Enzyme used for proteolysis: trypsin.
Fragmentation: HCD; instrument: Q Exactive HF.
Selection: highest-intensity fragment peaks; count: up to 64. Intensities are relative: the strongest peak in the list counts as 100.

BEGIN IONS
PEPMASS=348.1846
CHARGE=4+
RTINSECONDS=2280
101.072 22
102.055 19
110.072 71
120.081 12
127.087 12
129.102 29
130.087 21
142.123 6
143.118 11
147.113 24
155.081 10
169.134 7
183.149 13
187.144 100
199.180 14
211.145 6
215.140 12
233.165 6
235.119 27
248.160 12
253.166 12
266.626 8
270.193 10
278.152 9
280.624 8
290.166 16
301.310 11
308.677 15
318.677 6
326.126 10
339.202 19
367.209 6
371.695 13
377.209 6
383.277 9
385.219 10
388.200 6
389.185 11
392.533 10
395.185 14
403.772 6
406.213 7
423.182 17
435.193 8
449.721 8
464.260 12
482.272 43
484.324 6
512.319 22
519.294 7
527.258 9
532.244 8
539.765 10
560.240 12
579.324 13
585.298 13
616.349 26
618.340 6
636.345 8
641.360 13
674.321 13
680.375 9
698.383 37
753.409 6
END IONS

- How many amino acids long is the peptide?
  Number of residues: 12.

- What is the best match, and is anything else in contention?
  TLPGMHHPIQMK [confident]

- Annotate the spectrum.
  101.072 -> imm(Q), 110.072 -> imm(H), 129.102 -> y1-H2O, 130.087 -> y1-NH3, 147.113 -> y1, 187.144 -> a2, 215.140 -> b2, 278.152 -> y2, 308.677 -> y5++, 326.126 -> int(GMH), 339.202 -> int(PIQ), 377.209 -> y6++, 388.200 -> y3-H2O, 389.185 -> y3-NH3, 392.533 -> y10+++, 406.213 -> y3, 423.182 -> int(PGMH), 519.294 -> y4, 539.765 -> y9++, 560.240 -> int(PGMHH), 616.349 -> y5, 753.409 -> y6

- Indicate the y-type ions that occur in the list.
  y1, y2, y3, y4, y5, y6, y9 and y10.

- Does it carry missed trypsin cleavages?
  No site was missed.

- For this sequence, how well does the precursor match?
  The error is +2.6 ppm, given a calculated m/z of 348.1837.